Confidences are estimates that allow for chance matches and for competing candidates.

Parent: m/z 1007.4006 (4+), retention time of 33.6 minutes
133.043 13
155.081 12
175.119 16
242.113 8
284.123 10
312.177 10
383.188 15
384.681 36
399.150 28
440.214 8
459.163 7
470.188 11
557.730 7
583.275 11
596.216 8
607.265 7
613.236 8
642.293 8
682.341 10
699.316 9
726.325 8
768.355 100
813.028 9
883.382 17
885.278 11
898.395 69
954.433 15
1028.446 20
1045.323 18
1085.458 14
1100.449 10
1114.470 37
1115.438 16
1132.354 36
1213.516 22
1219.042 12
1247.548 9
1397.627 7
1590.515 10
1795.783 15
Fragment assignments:
y1 +R: 175.119
y2 +H: 312.177
y6: 768.355
y6²⁺: 384.681
y7 +D: 883.382
y9²⁺ +C[+57.0215]A: 557.730
y10 +V: 1213.516
y10²⁺: 607.265
y12 +AL: 1397.627
y12²⁺: 699.316
y16: 1795.783
y16²⁺: 898.395
y19²⁺ +DC[+57.0215]V: 1085.458
y22²⁺ +PGL: 1219.042
y22³⁺: 813.028
y23²⁺ +G: 1247.548
b4: 459.163
b5 +H: 596.216
b8 +C[+57.0215]EC[+57.0215]: 1045.323
b9 +S: 1132.354
b14: 1590.515
int PG: 155.081
int SPG: 242.113
int PEG: 284.123
int PEGD: 399.150
int PEGDA: 470.188
int PEGDAL: 583.275
int PGLDC[+57.0215]V: 642.293
Imm-C(cam): 133.043
Putative IDs:
- [+43.0058]-GDGWHC[+57.0215]EC[+57.0215]SPGSC[+57.0215]GPGLDC[+57.0215]VPEGDALVC[+57.0215]ADPC[+57.0215]QAHR, probability 0.90
Modified residues: carbamylation on the N-terminus, carbamidomethylation on C6, carbamidomethylation on C8, carbamidomethylation on C13, carbamidomethylation on C19, carbamidomethylation on C28 and carbamidomethylation on C32 | Calculated monoisotopic mass: 4025.5702 Da | Precursor mass error: +0.8 ppm | Matched intensity: 78% | Neutral mass: 4025.573 Da

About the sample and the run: The sample comes from Homo sapiens. Sample conditions: material: urine; clinical group: healthy; extract: protein fraction (ultrafiltration retentate, digested); fraction: fraction 6; method: LC-MS/MS, Q Exactive. Dissociation method: HCD.